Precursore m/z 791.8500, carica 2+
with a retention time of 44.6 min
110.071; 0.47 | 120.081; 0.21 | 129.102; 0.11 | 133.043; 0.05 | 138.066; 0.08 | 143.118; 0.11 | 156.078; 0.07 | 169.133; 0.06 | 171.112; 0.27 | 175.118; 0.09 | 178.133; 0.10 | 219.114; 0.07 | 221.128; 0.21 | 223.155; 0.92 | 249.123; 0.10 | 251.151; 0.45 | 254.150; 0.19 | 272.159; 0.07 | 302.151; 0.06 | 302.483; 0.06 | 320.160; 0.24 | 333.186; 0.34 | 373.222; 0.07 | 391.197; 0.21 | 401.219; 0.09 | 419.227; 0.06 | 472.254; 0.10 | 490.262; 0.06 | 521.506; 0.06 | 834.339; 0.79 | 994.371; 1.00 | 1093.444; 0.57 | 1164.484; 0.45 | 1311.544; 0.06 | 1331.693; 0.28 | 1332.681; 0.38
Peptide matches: {"VATFAVC[Carbamidomethyl]PEC[Carbamidomethyl]DGTR": "confident"}
PTMs: carbamidomethylation on C7 and carbamidomethylation on C10
Calculated mass: 1581.6916 Da
Precursor mass error: -3.9 ppm
Share of listed intensity explained: 64%
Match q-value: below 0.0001
Observed mass: 1581.685 Da
Residues whose order the peaks leave open: V1-A2, P8-D11, G12-T13
Peak assignments: F immonium 120.081, C(cam) immonium 133.043, a2 143.118, b2 171.112, y1 175.118, internal FA 219.114, internal TF-CO 221.128, internal TF 249.123, b3-H2O 254.150, b3 272.159, internal ATF-H2O 302.151, internal ATF 320.160, y3 333.186, internal ATFA 391.197, b4-H2O 401.219, b4 419.227, b5-H2O 472.254, b5 490.262, y7 834.339, y8 994.371, y9 1093.444, y10 1164.484, y11 1311.544

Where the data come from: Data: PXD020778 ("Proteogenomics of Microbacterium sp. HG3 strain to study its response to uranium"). Species: Microbacterium sp. Experimental condition: strain: HG3. Digestion enzyme: trypsin. For these measurements the instrument was Q Exactive HF.